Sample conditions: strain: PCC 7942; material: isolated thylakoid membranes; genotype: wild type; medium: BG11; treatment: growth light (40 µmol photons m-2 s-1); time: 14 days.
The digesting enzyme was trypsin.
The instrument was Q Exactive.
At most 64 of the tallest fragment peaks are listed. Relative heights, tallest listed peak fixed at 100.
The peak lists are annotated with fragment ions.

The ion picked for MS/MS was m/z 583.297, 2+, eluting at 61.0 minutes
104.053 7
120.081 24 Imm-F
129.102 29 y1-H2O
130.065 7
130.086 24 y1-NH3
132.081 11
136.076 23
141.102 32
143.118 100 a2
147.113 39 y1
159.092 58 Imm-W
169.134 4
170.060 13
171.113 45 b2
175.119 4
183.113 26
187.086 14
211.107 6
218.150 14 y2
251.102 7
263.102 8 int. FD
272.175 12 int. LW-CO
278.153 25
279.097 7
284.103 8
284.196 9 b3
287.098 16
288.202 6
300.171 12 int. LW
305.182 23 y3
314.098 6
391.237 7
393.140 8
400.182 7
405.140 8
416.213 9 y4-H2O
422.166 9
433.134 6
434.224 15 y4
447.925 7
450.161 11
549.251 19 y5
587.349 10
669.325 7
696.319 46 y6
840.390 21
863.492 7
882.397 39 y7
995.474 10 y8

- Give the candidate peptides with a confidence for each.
    GILWFDESAK [99%]

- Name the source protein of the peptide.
  CobW C-terminal domain-containing protein (Synpcc7942_0956, Q31PN3), residues 312 to 321.

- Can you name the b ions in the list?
  b2 and b3.

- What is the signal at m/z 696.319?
  What appears at m/z 696.319 is y6, namely the last 6 residues (FDESAK), charge 1+.

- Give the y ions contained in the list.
  y1, y2, y3, y4, y5, y6, y7 and y8.